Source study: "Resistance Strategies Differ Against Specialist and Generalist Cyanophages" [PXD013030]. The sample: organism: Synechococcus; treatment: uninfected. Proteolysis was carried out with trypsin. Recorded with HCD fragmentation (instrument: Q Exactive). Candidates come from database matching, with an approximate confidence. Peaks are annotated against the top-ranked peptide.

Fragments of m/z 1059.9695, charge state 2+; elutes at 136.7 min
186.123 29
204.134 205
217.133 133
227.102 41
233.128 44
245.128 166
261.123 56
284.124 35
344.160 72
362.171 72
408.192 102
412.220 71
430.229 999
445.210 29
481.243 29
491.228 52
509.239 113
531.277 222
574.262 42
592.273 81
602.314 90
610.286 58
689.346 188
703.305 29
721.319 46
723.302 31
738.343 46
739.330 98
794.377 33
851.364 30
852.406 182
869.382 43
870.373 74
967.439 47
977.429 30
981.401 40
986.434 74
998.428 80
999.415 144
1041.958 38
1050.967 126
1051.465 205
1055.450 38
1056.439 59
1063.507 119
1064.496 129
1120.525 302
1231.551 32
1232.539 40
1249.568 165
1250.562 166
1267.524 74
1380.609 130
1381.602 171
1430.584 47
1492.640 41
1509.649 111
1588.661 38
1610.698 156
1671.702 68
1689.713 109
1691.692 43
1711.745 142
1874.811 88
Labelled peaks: 204.134: y(2) +GK | 430.229: y(4) +PE | 531.277: y(5) +T | 602.314: y(6) +A | 689.346: y(7) +S | 852.406: y(8) +Y | 1063.507: y(10) +PN | 1120.525: y(11) +G | 1249.568: y(12) +E | 1380.609: y(13) +M | 1509.649: y(14) +Q[+0.9840] | 1610.698: y(15) +T | 1711.745: y(16) +T | 1874.811: y(17) +Y | 986.434: y(18)++ +P | 245.128: b(2) +FP | 408.192: b(3) +Y | 509.239: b(4) +T | 610.286: b(5) +T | 739.330: b(6) +Q[+0.9840] | 870.373: b(7) +M | 999.415: b(8) +E | 1056.439: b(9) +G | 1267.524: b(11) +PN | 1430.584: b(12) +Y | 1588.661: b(14) +SA | 1689.713: b(15) +T | 186.123: y(2)-H2O | 412.220: y(4)-H2O | 1231.551: y(12)-H2O | 1232.539: y(12)-NH3 | 977.429: y(18)-H2O++ | 491.228: b(4)-H2O | 592.273: b(5)-H2O | 721.319: b(6)-H2O | 981.401: b(8)-H2O | 1671.702: b(15)-H2O | 217.133: a(2) | 481.243: a(4) | 1050.967: precursor-H2O++ | 1051.465: precursor-NH3++ | 227.102: internal PE | 233.128: internal PY-CO | 261.123: internal PY | 284.124: internal EGP | 344.160: internal PYT-H2O | 362.171: internal PYT | 723.302: internal PYTTQ[+0.9840]M | 1250.562: y(12) iso1 | 1381.602: y(13) iso1
Proposed peptides:
1. FPYTTQ[+0.9840]MEGPNYSATPEGK, probability 0.90
2. FPYTTQMEGPN[+0.9840]YSATPEGK, probability 0.05
The site of the modification is ambiguous.
PTMs: deamidation on Q6
Calculated monoisotopic mass: 2117.9252 Da
Mass error: -0.3 ppm
Intensity explained: 90%
Bonds covered: 15 of 18
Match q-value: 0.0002
Order taken from the database: P10-N11, P16-E17, G18-K19